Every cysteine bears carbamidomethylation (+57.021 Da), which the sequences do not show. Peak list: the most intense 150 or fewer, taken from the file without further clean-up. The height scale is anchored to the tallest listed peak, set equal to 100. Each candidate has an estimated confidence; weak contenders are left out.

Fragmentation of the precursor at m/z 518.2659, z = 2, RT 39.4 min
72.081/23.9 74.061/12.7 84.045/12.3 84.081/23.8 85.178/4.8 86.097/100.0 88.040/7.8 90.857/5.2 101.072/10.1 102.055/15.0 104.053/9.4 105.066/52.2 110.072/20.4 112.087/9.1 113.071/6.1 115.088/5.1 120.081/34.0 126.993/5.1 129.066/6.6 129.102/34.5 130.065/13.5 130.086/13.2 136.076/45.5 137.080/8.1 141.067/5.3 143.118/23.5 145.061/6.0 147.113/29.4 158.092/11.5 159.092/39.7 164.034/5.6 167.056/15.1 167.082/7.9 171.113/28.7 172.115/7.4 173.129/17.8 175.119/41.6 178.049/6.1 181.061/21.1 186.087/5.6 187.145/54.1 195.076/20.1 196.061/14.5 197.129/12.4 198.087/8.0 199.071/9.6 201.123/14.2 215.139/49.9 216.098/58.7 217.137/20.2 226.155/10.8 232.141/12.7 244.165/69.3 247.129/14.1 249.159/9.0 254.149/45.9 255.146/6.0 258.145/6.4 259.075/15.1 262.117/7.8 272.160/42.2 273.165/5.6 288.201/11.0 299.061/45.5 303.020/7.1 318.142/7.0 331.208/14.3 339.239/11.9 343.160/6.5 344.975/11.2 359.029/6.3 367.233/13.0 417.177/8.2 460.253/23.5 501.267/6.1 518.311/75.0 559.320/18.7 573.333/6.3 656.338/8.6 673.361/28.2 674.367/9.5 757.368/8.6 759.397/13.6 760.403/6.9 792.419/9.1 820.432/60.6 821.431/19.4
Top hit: SQFNVEVGR, secure
Mods: none; Elemental formula: C44H70N14O15; Calculated mass: 1034.5145 Da; Precursor mass error: +2.6 ppm; Protein: Gamma-aminobutyric acid receptor subunit pi (GABRP, O00591); Residues: 24-32; Organism: Homo sapiens; Neutral mass: 1034.517 Da; Order not shown by the fragments: S1-Q2
What each peak is:
V immonium	72.08
E-H2O immonium	84.05
Q immonium	101.07
E immonium	102.06
R-NH3 immonium	112.09
F immonium	120.08
y1-NH3	158.09
y1	175.12
b2-H2O	198.09
b2-NH3	199.07
b2	216.10
y2	232.14
y3	331.21
int(NVE)	343.16
y4	460.25
y5	559.32
y6-NH3	656.34
y6	673.36
y6 M+1	674.37
y7	820.43
y7 M+1	821.43

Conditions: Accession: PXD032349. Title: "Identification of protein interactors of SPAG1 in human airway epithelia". The sample under study is from Homo sapiens. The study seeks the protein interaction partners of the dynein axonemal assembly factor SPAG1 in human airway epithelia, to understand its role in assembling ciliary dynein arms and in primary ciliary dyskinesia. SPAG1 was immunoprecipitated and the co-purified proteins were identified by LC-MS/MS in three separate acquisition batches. Digested with trypsin. Fragmentation was carried out by HCD, with Q Exactive HF as the instrument.